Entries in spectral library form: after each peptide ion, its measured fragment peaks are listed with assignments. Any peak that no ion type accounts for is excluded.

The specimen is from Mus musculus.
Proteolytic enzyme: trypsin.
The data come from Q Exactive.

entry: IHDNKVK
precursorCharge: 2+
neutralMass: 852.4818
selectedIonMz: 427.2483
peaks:
MZ=72.081, i=2, ion=imm(V)
MZ=84.081, i=3, ion=imm(K-NH3)
MZ=86.096, i=4, ion=imm(L/I)
MZ=110.071, i=6, ion=imm(H)
MZ=129.102, i=14, ion=y1-H2O
MZ=130.086, i=4, ion=y1-NH3
MZ=147.113, i=7, ion=y1
MZ=223.155, i=7, ion=a2
MZ=243.145, i=2, ion=internal NK
MZ=246.181, i=4, ion=y2
MZ=251.150, i=18, ion=b2
MZ=253.093, i=5, ion=internal HD
MZ=296.148, i=1, ion=b5-NH3²⁺
MZ=342.214, i=3, ion=internal NKV
MZ=354.193, i=1, ion=b6²⁺
MZ=358.172, i=6, ion=internal DNK
MZ=361.700, i=27, ion=y6-H2O²⁺
MZ=366.180, i=6, ion=b3
MZ=367.137, i=2, ion=internal HDN
MZ=370.706, i=100, ion=y6²⁺
MZ=374.275, i=1, ion=y3
MZ=457.241, i=15, ion=internal DNKV
MZ=488.316, i=6, ion=y4
MZ=495.229, i=12, ion=internal HDNK
MZ=603.344, i=17, ion=y5
MZ=608.309, i=2, ion=b5
Match probability: 99%

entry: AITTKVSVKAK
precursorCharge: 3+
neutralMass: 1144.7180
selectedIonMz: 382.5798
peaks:
MZ=84.081, i=10, ion=imm(K-NH3)
MZ=86.097, i=28, ion=imm(L/I)
MZ=129.102, i=37, ion=y1-H2O
MZ=130.086, i=7, ion=y1-NH3
MZ=147.113, i=6, ion=y1
MZ=157.134, i=49, ion=a2
MZ=185.128, i=12, ion=b2
MZ=200.140, i=2, ion=y2-H2O
MZ=201.123, i=2, ion=y2-NH3
MZ=218.150, i=6, ion=y2
MZ=315.204, i=2, ion=internal KVS
MZ=329.219, i=2, ion=y3-NH3
MZ=346.244, i=6, ion=y3
MZ=358.900, i=2, ion=y10³⁺
MZ=371.250, i=7, ion=y7-H2O²⁺
MZ=380.258, i=19, ion=y7²⁺
MZ=386.241, i=3, ion=internal SVKA
MZ=414.273, i=3, ion=internal KVSV
MZ=430.264, i=5, ion=internal TTKV
MZ=430.781, i=10, ion=y8²⁺
MZ=445.312, i=5, ion=y4
MZ=481.307, i=46, ion=y9²⁺
MZ=532.344, i=50, ion=y5
MZ=613.397, i=6, ion=y6-H2O
MZ=631.412, i=100, ion=y6
MZ=759.507, i=51, ion=y7
Match probability: 99%

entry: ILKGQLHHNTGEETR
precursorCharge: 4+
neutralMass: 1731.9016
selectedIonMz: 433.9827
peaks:
MZ=158.092, i=2, ion=y1-NH3
MZ=175.119, i=6, ion=y1
MZ=199.180, i=8, ion=a2
MZ=242.186, i=3, ion=internal LK
MZ=251.150, i=2, ion=internal LH
MZ=252.110, i=3, ion=internal HN
MZ=259.140, i=3, ion=y2-NH3
MZ=275.125, i=3, ion=internal HH
MZ=276.167, i=30, ion=y2
MZ=387.198, i=9, ion=y3-H2O
MZ=405.210, i=30, ion=y3
MZ=427.269, i=3, ion=internal LKGQ
MZ=436.231, i=12, ion=internal GQLH
MZ=463.208, i=7, ion=y8-H2O²⁺
MZ=463.701, i=2, ion=y8-NH3²⁺
MZ=464.280, i=4, ion=b8²⁺
MZ=472.214, i=15, ion=y8²⁺
MZ=502.920, i=8, ion=y13³⁺
MZ=516.240, i=9, ion=y4-H2O
MZ=521.300, i=9, ion=b9²⁺
MZ=531.739, i=7, ion=y9-H2O²⁺
MZ=534.253, i=31, ion=y4
MZ=540.745, i=20, ion=y9²⁺
MZ=588.281, i=4, ion=y10-H2O²⁺
MZ=591.272, i=59, ion=y5
MZ=597.288, i=7, ion=y10²⁺
MZ=600.336, i=2, ion=b11²⁺
MZ=674.309, i=9, ion=y6-H2O
MZ=680.820, i=38, ion=y12-H2O²⁺
MZ=689.827, i=100, ion=y12²⁺
MZ=692.321, i=35, ion=y6
MZ=744.867, i=12, ion=y13-H2O²⁺
MZ=753.874, i=26, ion=y13²⁺
MZ=788.353, i=26, ion=y7-H2O
MZ=789.334, i=7, ion=y7-NH3
MZ=790.497, i=13, ion=b7
MZ=806.363, i=72, ion=y7
MZ=925.405, i=25, ion=y8-H2O
MZ=943.422, i=85, ion=y8
MZ=1063.457, i=6, ion=y9-NH3
MZ=1080.489, i=25, ion=y9
Match probability: 99%

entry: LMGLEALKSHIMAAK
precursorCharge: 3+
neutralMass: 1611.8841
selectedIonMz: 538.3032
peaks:
MZ=129.102, i=16, ion=y1-H2O
MZ=130.086, i=4, ion=y1-NH3
MZ=143.118, i=10, ion=internal GL-CO
MZ=145.097, i=5, ion=y3²⁺
MZ=147.113, i=7, ion=y1
MZ=171.113, i=8, ion=internal GL
MZ=189.069, i=3, ion=internal MG
MZ=201.123, i=7, ion=y2-NH3
MZ=217.137, i=33, ion=a2
MZ=218.153, i=6, ion=y2
MZ=225.098, i=4, ion=internal SH
MZ=245.133, i=8, ion=b2
MZ=289.187, i=10, ion=y3
MZ=300.154, i=13, ion=internal GLE
MZ=302.154, i=14, ion=b3
MZ=314.172, i=5, ion=internal LEA
MZ=338.181, i=6, ion=internal SHI
MZ=371.192, i=17, ion=internal GLEA
MZ=420.226, i=17, ion=y4
MZ=431.197, i=3, ion=internal MGLE
MZ=443.252, i=15, ion=y8²⁺
MZ=466.279, i=12, ion=internal LKSH
MZ=469.224, i=5, ion=internal SHIM
MZ=499.794, i=6, ion=y9²⁺
MZ=533.315, i=7, ion=y5
MZ=535.314, i=9, ion=y10²⁺
MZ=540.802, i=7, ion=b10²⁺
MZ=590.831, i=15, ion=y11-H2O²⁺
MZ=597.310, i=6, ion=b6-H2O
MZ=599.838, i=14, ion=y11²⁺
MZ=670.373, i=22, ion=y6
MZ=684.889, i=75, ion=y13²⁺
MZ=739.395, i=36, ion=y7-H2O
MZ=750.411, i=21, ion=y14²⁺
MZ=757.400, i=91, ion=y7
MZ=885.499, i=100, ion=y8
MZ=998.588, i=67, ion=y9
MZ=1069.615, i=25, ion=y10
MZ=1080.601, i=12, ion=b10
MZ=1198.658, i=15, ion=y11
Match probability: 99%